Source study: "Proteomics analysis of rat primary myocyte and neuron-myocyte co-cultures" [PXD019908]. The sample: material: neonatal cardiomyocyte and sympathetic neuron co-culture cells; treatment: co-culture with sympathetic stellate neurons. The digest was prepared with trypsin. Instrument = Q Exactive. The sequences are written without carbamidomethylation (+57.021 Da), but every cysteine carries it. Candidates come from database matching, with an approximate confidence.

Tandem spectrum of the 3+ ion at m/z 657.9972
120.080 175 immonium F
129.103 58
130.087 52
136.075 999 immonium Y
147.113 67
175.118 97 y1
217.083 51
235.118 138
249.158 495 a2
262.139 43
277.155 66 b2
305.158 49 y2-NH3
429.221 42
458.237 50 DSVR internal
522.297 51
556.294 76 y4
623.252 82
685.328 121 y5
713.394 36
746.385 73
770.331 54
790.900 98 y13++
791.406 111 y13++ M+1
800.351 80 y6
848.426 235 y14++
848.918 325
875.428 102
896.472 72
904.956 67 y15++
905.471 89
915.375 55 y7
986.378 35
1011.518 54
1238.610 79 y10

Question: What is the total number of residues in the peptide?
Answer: The peptide is 16 residues long.

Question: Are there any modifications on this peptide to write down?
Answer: No, nothing to report.

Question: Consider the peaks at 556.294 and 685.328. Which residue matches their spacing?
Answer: Difference 129.034, in line with glutamate (E) (residue mass 129.043).

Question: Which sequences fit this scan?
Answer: YLDSVRPLLDDEAYFR
Match probability: 99%
Close rivals: none in contention